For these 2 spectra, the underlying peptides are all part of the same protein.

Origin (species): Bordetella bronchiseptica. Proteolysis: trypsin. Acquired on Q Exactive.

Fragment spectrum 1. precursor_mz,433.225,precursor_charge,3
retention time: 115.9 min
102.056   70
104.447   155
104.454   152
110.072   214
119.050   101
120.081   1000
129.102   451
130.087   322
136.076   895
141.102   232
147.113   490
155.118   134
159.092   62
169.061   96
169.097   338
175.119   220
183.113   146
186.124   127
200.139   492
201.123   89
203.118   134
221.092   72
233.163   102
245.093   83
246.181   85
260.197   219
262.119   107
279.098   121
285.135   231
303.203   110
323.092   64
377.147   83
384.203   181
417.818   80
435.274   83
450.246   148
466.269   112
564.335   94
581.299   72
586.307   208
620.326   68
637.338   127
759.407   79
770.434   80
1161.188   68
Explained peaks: 147.113 is y1 | 246.181 is y2 | 303.203 is y3 | 466.269 is y4 | 581.299 is y5 | 285.135 is b2 | 384.203 is b3 | 129.102 is y1-H2O | 130.087 is y1-NH3 | 221.092 is internal YG | 279.098 is internal YD | 110.072 is imm(H) | 120.081 is imm(F) | 136.076 is imm(Y)
Candidate peptides:
  FHVVAYDYGVK 0.99

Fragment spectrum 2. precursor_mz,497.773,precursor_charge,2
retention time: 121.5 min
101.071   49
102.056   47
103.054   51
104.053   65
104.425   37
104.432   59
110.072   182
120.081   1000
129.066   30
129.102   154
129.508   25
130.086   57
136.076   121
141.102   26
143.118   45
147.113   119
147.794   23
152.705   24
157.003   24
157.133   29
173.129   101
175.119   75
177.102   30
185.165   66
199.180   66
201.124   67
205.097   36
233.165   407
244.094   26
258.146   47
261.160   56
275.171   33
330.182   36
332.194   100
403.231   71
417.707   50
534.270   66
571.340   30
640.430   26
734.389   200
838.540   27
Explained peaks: 147.113 is y1 | 275.171 is y2 | 332.194 is y3 | 403.231 is y4 | 534.270 is y5 | 734.389 is y7 | 261.160 is b2 | 129.102 is y1-H2O | 130.086 is y1-NH3 | 258.146 is y2-NH3 | 330.182 is b3-H2O | 233.165 is a2 | 129.066 is internal AG | 173.129 is internal IS-CO | 201.124 is internal IS | 101.071 is imm(Q) | 104.053 is imm(M) | 120.081 is imm(F)
Candidate peptides:
  FISLMAGQK 0.99

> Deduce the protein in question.
Carbamoyl phosphate synthase small chain (carA, A0ABR4R9T1).

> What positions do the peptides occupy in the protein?
FHVVAYDYGVK (198-208), FISLMAGQK (376-384).

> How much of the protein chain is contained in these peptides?
Coverage 5% (20/384 residues).